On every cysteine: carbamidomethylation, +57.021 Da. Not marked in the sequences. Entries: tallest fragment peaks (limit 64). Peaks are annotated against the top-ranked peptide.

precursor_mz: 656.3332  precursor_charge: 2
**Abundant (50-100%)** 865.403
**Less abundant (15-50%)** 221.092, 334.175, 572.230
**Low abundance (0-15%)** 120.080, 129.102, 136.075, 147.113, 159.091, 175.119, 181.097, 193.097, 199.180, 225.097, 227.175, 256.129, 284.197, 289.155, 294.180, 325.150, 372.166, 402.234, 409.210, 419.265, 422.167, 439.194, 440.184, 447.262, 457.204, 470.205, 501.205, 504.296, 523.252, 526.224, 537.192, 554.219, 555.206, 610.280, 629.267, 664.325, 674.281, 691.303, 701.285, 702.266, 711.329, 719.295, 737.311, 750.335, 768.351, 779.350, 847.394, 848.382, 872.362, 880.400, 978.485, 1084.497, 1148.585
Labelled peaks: 147.11: y1; 294.18: y2; 409.21: y3; 523.25: y4; 610.28: y5; 711.33: y6; 768.35: y7; 865.40: y8; 978.49: y9; 1148.59: y11; 221.09: b2; 334.18: b3; 447.26: b4; 129.10: y1-H2O; 750.34: y7-H2O; 847.39: y8-H2O; 848.38: y8-NH3; 193.10: a2; 419.27: a4; 199.18: internal LI-CO; 227.18: internal LI; 256.13: internal PGT; 284.20: internal GLI; 457.20: internal PGTSN; 572.23: internal PGTSND; 120.08: immonium F; 136.08: immonium Y
Peptide candidates:
1) YGLIPGTSNDFK [99%]
Modified residues: none
Elemental formula: C60H90N14O19
Error: +0.9 ppm
Explained intensity: 80%
Stretches of unproven order: none

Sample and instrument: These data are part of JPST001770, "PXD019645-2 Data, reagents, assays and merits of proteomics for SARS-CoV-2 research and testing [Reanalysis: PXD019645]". Proteins were subjected to digestion with trypsin. Instrument used: Orbitrap Fusion Lumos.